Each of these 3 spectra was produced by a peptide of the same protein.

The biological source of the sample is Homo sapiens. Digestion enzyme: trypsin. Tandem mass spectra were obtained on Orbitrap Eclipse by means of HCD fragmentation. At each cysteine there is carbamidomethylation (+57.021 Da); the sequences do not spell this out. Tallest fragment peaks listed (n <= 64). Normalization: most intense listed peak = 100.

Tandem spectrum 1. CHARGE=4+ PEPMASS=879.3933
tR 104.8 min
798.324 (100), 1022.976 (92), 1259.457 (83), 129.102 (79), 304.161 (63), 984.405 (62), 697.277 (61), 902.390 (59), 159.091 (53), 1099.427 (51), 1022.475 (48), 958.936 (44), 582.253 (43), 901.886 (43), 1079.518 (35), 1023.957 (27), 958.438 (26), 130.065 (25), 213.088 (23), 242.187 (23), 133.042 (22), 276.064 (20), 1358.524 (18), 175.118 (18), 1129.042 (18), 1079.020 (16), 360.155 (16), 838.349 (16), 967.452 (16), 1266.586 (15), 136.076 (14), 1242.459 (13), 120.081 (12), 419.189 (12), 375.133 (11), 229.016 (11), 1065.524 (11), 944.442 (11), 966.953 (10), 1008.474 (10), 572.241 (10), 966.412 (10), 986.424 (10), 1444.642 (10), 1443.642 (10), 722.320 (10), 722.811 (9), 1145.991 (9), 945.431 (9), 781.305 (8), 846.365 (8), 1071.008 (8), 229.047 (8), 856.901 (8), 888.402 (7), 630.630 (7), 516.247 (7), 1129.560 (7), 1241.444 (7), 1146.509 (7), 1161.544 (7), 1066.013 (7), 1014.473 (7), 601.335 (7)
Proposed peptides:
1) LKPDFPDAYCNLAHCLQIVCDWTDYDER (98%)
Labelled peaks:
120.081  immonium F
133.042  immonium C(cam)
136.076  immonium Y
159.091  immonium W
175.118  y1
213.088  int(PD)
242.187  b2
276.064  int(CD)
304.161  y2
360.155  int(PDF)
375.133  int(VCD)
419.189  y3
582.253  y4
601.335  b5
697.277  y5
781.305  y6-NH3
798.324  y6
901.886  b15++
902.390  b15++ iso1
958.438  b16++
958.936  b16++ iso1
966.412  y7-H2O
984.405  y7
1022.475  b17++
1022.976  b17++ iso1
1079.020  b18++
1079.518  b18++ iso1
1099.427  y8
1145.991  y18-NH3++
1241.444  y9-H2O
1242.459  y9-NH3
1259.457  y9
1358.524  y10

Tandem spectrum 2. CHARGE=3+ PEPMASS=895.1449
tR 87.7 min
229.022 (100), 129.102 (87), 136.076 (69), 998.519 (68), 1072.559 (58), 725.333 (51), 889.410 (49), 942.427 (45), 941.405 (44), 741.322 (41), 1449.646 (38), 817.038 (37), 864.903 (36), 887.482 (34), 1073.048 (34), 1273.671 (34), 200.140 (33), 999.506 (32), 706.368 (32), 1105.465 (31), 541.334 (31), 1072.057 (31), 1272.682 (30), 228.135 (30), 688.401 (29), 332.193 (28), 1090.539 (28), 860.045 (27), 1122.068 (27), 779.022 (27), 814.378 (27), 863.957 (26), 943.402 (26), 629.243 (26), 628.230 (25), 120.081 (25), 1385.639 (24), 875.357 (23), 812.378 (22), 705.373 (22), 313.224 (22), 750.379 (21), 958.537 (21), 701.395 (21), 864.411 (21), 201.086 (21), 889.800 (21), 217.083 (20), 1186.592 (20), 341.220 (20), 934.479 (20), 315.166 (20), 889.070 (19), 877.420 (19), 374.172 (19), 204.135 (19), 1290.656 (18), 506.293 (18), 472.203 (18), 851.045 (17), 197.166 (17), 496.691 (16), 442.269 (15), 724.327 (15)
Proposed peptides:
1) KALEVFPEFAAAHSNLASVLQQQGK (98%)
Labelled peaks:
120.081  immonium F
129.102  y1-H2O
200.140  b2
204.135  y2
313.224  b3
315.166  y3-NH3
332.193  y3
341.220  int(VLQ)
374.172  int(FPE)
442.269  b4
541.334  b5
688.401  b6
701.395  y6
705.373  y13++
706.368  b13++
887.482  y8
958.537  y9
998.519  y19++
1072.057  y20++
1072.559  y20++ iso1
1186.592  b11-NH3
1272.682  y12

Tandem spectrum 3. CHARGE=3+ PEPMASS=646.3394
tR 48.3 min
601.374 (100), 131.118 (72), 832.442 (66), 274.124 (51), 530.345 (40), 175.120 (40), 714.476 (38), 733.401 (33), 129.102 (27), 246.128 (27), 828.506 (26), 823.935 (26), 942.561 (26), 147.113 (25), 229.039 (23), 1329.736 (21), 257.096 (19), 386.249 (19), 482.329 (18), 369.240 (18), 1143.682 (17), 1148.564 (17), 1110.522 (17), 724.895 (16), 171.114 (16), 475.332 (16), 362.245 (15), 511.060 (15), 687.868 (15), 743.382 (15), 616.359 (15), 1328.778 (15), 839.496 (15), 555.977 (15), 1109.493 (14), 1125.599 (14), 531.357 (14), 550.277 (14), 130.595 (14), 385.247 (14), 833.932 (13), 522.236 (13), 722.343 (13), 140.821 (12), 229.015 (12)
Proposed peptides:
1) LCPTHADSLNNLANIKR (99%)
Labelled peaks:
175.120  y1
246.128  a2
274.124  b2
522.236  int(PTHAD)
530.345  y4
601.374  y5
714.476  y6
724.895  y13-NH3++
733.401  y13++
823.935  y15-NH3++
828.506  y7
832.442  y15++
942.561  y8
1109.493  b10

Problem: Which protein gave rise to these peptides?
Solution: UDP-N-acetylglucosamine--peptide N-acetylglucosaminyltransferase 110 kDa subunit (OGT, O15294).

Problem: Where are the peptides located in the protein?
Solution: LCPTHADSLNNLANIKR (322-338), KALEVFPEFAAAHSNLASVLQQQGK (352-376), LKPDFPDAYCNLAHCLQIVCDWTDYDER (458-485).

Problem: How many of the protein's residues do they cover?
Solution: 7%, that is 70 of 1046 residues.